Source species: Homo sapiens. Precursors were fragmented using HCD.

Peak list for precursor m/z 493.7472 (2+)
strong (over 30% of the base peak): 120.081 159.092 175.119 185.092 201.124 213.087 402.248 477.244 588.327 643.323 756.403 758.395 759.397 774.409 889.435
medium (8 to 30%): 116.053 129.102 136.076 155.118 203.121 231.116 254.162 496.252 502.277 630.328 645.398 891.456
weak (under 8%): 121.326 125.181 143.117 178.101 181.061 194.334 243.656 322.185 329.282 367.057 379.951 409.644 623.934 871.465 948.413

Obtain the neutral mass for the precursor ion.
The calculation (m/z − 1.00728) × 2 returns 985.480 Da.

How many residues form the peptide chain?
It has 7 residues.

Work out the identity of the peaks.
{"y1 +R": 175.12, "y3 +QV": 402.25, "y4 +W": 588.33, "y5 +W": 774.41, "y6 +D": 889.44, "b2 +PD": 213.09, "a2": 185.09, "immonium W": 159.09}

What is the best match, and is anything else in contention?
PDWWQVR
Estimated confidence: near certain, 99%

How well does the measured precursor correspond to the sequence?
Error in ppm: +2.9 (calculated m/z 493.7458).

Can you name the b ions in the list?
b2.

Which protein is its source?
Cytoplasmic tyrosine-protein kinase BMX (BMX, P51813), residues 241 to 247.

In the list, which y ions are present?
y1, y3, y4, y5 and y6.